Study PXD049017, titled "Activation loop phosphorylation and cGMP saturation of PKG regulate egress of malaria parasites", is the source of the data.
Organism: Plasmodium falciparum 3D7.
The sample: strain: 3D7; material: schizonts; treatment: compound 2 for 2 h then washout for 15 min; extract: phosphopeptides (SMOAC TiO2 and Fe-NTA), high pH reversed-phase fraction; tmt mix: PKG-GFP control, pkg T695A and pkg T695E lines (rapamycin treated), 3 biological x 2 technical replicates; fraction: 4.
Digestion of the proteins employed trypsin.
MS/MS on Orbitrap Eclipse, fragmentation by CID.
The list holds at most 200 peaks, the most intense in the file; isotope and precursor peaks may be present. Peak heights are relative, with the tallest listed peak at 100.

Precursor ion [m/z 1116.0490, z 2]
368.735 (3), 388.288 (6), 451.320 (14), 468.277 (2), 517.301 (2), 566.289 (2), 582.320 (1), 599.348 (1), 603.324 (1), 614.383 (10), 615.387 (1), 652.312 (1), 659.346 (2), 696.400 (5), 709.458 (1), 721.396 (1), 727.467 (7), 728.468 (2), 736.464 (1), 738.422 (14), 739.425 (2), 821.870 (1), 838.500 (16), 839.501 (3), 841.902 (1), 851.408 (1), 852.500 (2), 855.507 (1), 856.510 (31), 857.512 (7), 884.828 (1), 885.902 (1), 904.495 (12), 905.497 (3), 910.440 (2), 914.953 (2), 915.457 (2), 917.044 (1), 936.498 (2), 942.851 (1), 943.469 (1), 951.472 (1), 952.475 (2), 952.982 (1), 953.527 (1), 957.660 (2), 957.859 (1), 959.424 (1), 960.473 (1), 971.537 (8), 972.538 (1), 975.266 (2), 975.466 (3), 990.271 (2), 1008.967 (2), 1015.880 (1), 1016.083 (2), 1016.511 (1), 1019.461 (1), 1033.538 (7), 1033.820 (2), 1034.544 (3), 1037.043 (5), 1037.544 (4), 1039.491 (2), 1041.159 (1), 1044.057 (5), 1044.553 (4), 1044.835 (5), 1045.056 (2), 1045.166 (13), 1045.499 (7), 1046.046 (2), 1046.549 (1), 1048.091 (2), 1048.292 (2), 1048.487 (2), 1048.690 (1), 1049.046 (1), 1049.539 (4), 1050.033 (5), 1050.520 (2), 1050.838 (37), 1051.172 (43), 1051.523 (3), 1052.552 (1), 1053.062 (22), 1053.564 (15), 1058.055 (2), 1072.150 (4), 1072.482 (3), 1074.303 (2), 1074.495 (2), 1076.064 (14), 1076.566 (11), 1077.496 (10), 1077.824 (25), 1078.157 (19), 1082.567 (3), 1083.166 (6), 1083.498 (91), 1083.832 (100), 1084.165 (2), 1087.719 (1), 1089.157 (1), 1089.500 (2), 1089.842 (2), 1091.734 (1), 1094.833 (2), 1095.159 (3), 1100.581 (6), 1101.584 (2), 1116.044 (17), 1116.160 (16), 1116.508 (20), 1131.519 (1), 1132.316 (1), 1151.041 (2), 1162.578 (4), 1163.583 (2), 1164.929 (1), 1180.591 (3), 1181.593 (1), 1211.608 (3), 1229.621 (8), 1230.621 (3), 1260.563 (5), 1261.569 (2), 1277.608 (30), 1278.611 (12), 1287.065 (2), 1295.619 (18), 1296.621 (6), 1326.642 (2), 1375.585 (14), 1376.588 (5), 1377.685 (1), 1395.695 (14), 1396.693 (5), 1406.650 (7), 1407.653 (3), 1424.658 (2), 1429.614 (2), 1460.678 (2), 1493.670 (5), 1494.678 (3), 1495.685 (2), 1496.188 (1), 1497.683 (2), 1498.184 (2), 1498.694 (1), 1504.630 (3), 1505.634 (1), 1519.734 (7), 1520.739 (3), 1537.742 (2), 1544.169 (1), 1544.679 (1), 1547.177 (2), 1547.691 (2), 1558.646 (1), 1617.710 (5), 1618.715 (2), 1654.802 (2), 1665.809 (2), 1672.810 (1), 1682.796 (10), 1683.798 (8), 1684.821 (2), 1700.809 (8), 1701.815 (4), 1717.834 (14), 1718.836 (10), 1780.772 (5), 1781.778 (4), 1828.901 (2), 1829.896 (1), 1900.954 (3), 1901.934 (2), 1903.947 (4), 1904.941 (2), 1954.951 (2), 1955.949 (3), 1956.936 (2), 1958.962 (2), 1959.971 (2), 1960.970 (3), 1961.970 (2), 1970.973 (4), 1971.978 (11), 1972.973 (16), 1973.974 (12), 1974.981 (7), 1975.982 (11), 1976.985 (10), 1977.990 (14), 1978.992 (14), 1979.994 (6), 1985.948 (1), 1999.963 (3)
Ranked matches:
* [TMTpro]-YNRPS[Phospho]EEDELYK[TMTpro] | very strong
Modifications: a TMTpro tag on the N-terminus, phosphorylation on S5 and a TMTpro tag on K12 | Share of listed intensity explained: 29% | Bond coverage: 10 of 11 | Source protein: Pre-mRNA-splicing factor 38B, putative (PF3D7_1407300, Q8IM21) | Residues: 539-550 | Measured neutral mass: 2230.083 Da | Order not shown by the fragments: P4-S5
Ions assigned: 856.510: y4, 1277.608: b8-H3PO4, 1116.044: p++, 838.500: y4-H2O, 738.422: b3, 1375.585: b8, 1395.695: y9-H3PO4, 451.320: y1, 1278.611: b8-H3PO4 M+1, 904.495: b5-H3PO4, 1682.796: b11-H3PO4, 614.383: y2, 971.537: y5, 1683.798: b11-H3PO4 M+1, 1229.621: y7, 1033.538: b6-H3PO4, 727.467: y3, 1406.650: b9-H3PO4, 1519.734: b10-H3PO4, 857.512: y4 M+1, 1100.581: y6, 1396.693: y9-H3PO4 M+1, 1260.563: b7, 1780.772: b11, 1376.588: b8 M+1, 1617.710: b10, 1493.670: y9, 1162.578: b7-H3PO4, 1781.778: b11 M+1, 905.497: b5-H3PO4 M+1, 1504.630: b9, 1520.739: b10-H3PO4 M+1, 1407.653: b9-H3PO4 M+1, 1082.567: y6-H2O, 1211.608: y7-H2O, 1494.678: y9 M+1, 1034.544: b6-H3PO4 M+1, 1230.621: y7 M+1, 839.501: y4-H2O M+1, 1261.569: b7 M+1, 1101.584: y6 M+1, 468.277: b1, 1495.685: y9 M+2, 1618.715: b10 M+1, 728.468: y3 M+1, 739.425: b3 M+1, 1163.583: b7-H3PO4 M+1, 972.538: y5 M+1, 615.387: y2 M+1, 1505.634: b9 M+1, 953.527: y5-H2O, 709.458: y3-H2O, 841.902: b11-H3PO4++, 721.396: b3-NH3, 582.320: b2, 1131.519: b6